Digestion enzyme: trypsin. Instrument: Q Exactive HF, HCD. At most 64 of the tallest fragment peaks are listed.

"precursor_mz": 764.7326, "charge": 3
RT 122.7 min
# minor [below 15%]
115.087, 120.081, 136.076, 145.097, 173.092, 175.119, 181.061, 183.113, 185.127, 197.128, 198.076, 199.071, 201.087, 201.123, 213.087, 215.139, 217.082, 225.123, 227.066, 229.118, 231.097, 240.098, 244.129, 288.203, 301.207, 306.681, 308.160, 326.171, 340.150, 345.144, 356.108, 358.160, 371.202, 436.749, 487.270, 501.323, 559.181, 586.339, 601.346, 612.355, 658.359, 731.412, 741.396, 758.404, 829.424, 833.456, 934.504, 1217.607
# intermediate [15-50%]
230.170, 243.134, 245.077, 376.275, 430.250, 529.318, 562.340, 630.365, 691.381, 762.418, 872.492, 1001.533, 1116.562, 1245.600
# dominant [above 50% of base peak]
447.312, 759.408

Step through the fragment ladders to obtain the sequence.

The precursor at m/z 764.7326 with charge 3+ has a neutral mass of 2291.176 Da.

Beginning at water plus a proton (19.018), read the y ions from the C-terminus:
y1 376.275: +357.257 = K(+229.16)
y2 447.312: +71.037 = A
y3 562.340: +115.028 = D
y4 691.381: +129.041 = E
y5 762.418: +71.037 = A
y6 833.456: +71.038 = A
y7 934.504: +101.048 = T
Difference between MH+ and the last y ion: 1357.68 = residues left unassigned

Beginning at a proton (1.007), read the b ions from the N-terminus:
b1 301.207: +300.200 = A with the terminal +229.16
b2 430.250: +129.043 = maybe E
b3 529.318: +99.068 = V
b4 630.365: +101.047 = T
b5 759.408: +129.043 = E
b6 872.492: +113.084 = L/I
b7 1001.533: +129.041 = E
b8 1116.562: +115.029 = D
b9 1245.600: +129.038 = E

Between the cleavages of b 1245.600 and y 934.504, by the precursor mass: 113.09 = L/I

Combined: [TMT6plex]-A[gap 129.043]VTELEDELTAAEDAK[TMT6plex]. These steps give only the mass of each gap. L stands for leucine or isoleucine, which have the same mass.

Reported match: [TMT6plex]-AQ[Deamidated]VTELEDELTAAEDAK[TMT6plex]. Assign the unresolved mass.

129.043 Da is Q[Deamidated], whose residues add up to 129.043.
Whole peptide: calculated 2291.179 Da, measured 2291.176.

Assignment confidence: 99%
Peak annotations: 376.275 [y_1] | 447.312 [y_2] | 562.340 [y_3] | 691.381 [y_4] | 762.418 [y_5] | 833.456 [y_6] | 934.504 [y_7] | 301.207 [b_1] | 430.250 [b_2] | 529.318 [b_3] | 630.365 [b_4] | 759.408 [b_5] | 872.492 [b_6] | 1001.533 [b_7] | 1116.562 [b_8] | 1245.600 [b_9] | 612.355 [b_4-H2O] | 741.396 [b_5-H2O] | 501.323 [a_3] | 731.412 [a_5] | 1217.607 [a_9] | 145.097 [internal-TA-CO] | 173.092 [internal-TA] | 183.113 [internal-VT-H2O] | 197.128 [internal-LT-H2O] | 201.087 [internal-AE] | 201.123 [internal-VT] | 213.087 [internal-TE-H2O] | 215.139 [internal-LT] | 217.082 [internal-ED-CO] | 225.123 [internal-EL-H2O] | 227.066 [internal-ED-H2O] | 229.118 [internal-Q[Deamidated]V] | 231.097 [internal-TE] | 243.134 [internal-EL] | 244.129 [internal-TAA] | 245.077 [internal-ED] | 340.150 [internal-LED-H2O] | 358.160 [internal-LED] | 230.170 [intact tag]